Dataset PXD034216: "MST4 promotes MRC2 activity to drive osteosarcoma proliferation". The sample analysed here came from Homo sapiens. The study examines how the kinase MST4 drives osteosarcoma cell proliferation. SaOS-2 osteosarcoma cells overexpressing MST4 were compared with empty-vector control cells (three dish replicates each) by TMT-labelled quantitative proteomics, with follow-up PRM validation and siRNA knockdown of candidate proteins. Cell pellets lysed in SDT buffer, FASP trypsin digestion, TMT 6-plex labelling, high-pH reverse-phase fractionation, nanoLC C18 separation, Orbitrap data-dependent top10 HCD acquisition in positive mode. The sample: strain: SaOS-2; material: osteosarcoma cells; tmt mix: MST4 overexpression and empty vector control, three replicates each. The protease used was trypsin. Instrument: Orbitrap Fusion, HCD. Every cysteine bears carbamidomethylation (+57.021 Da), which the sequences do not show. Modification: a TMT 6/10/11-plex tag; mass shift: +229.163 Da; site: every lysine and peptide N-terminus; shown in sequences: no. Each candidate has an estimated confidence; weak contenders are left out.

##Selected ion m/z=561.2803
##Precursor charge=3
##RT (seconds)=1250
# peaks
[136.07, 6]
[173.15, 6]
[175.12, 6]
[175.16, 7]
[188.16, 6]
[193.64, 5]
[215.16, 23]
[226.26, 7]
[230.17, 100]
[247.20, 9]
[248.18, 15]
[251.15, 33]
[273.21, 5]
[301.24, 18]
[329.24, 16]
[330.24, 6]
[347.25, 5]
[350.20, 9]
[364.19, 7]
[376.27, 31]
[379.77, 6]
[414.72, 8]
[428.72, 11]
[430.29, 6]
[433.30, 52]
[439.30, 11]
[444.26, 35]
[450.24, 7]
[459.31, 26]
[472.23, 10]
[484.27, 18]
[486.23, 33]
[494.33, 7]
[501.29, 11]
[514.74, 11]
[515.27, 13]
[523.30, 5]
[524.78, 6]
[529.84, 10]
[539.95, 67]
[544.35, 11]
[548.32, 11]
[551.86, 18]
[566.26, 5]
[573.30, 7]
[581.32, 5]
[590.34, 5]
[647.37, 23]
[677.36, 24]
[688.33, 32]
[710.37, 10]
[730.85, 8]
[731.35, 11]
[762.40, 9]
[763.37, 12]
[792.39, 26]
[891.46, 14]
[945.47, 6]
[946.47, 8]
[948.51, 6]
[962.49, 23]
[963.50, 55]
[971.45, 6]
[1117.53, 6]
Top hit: RDPEEDGMM[+15.9949]K
P(correct): 75%
Other possibilities: RDPEEDGM[+15.9949]MK - 25%
Protein match: Cohesin subunit SA-2 (STAG2, Q8N3U4); Residues: 440-449; Measured neutral mass: 1680.819 Da
Peak labels (first sequence): whole tag = 230.17 | prec-CH4SO 3+ = 539.95 | b6 2+ = 486.23 | b2 2+ = 251.15 | y1 = 376.27 | y2-CH4SO = 459.31 | y4-CH4SO = 647.37 | b2-NH3 = 484.27 | b2 = 501.29 | b7 2+ = 514.74 | b5 2+ = 428.72 | b4-NH3 = 710.37 | y5-CH4SO = 762.40 | b4 2+ = 364.19 | b6 = 971.45 | y8-CH4SO = 1117.53 | y2 = 523.30 | b3-NH3 = 581.32 | b1 2+ = 193.64